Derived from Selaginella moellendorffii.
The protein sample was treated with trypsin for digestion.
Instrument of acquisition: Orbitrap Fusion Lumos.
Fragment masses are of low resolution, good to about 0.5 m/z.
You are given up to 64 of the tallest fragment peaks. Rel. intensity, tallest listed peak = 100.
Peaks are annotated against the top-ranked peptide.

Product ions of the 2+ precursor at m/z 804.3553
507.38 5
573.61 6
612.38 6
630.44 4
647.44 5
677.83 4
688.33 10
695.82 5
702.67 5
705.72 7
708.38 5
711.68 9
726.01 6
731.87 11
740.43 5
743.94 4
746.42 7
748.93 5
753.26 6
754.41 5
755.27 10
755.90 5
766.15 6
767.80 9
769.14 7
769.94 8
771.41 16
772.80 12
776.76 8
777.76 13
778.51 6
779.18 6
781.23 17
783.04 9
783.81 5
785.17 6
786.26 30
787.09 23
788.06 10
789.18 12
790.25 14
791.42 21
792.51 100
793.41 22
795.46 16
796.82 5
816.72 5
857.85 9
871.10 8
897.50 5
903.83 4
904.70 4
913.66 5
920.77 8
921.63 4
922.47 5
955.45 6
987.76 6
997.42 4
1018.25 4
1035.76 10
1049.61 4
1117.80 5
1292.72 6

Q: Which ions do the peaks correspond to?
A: y5 507.38; y8 792.51; y10 1035.76; y12 1292.72; y13(2+) 711.68; b6 688.33; b8 913.66; precursor-H2O(2+) 795.46; y8 M+1 793.41

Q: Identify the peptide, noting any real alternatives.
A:
* SVEEQDQPSTSDASK 99%

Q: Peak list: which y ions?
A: y5, y8, y10, y12 and y13.

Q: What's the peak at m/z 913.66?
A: m/z 913.66 corresponds to b8, i.e. the first 8 residues (SVEEQDQP), charge 1+.